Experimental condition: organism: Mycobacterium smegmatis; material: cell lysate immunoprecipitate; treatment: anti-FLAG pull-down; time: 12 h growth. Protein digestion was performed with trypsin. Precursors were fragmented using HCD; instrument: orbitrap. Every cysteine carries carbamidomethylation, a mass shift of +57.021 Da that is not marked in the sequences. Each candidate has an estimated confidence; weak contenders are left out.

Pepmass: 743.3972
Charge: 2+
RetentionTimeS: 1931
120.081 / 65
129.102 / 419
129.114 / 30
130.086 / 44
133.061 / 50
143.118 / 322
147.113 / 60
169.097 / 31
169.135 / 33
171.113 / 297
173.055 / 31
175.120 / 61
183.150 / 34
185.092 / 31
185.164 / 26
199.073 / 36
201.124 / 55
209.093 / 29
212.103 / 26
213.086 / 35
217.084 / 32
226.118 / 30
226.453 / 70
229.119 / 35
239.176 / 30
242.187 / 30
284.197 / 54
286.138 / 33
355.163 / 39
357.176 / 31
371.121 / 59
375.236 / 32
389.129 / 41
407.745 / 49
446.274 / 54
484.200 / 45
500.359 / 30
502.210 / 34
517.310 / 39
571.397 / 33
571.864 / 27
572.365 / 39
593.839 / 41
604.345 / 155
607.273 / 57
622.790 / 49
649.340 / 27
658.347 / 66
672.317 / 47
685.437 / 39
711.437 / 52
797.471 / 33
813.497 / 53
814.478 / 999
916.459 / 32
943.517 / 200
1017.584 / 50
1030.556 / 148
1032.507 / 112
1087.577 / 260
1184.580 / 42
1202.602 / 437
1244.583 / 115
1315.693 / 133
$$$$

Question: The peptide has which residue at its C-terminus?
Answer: It is arginine (R).

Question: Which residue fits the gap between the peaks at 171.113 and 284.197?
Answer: The gap equals 113.084 and corresponds to leucine or isoleucine (L/I), which has a residue mass of 113.084.

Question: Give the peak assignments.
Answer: 175.120 y(1) +R, 375.236 y(3) +TV, 446.274 y(4) +A, 517.310 y(5) +A, 604.345 y(6) +S, 814.478 y(8) +PI, 407.745 y(8)^2, 943.517 y(9) +E, 1030.556 y(10) +S, 1087.577 y(11) +G, 1202.602 y(12) +N[Deamidated], 1315.693 y(13) +L, 658.347 y(13)^2, 171.113 b(2) +AV, 284.197 b(3) +L, 672.317 b(7), 649.340 y(13)-H2O^2, 143.118 a(2), 173.055 int. N[Deamidated]G, 199.073 int. SE-H2O, 201.124 int. IS, 217.084 int. SE, 229.119 int. LN[Deamidated], 286.138 int. LN[Deamidated]G, 389.129 int. N[Deamidated]GSE, 129.114 imm. R

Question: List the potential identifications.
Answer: AVLN[Deamidated]GSEPISAATVR - 99%

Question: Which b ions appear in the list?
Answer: b2, b3 and b7.

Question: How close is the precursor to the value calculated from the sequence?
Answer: Compared with the calculated m/z (743.3990), the error amounts to -2.4 ppm.

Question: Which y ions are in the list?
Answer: y1, y3, y4, y5, y6, y8, y9, y10, y11, y12 and y13.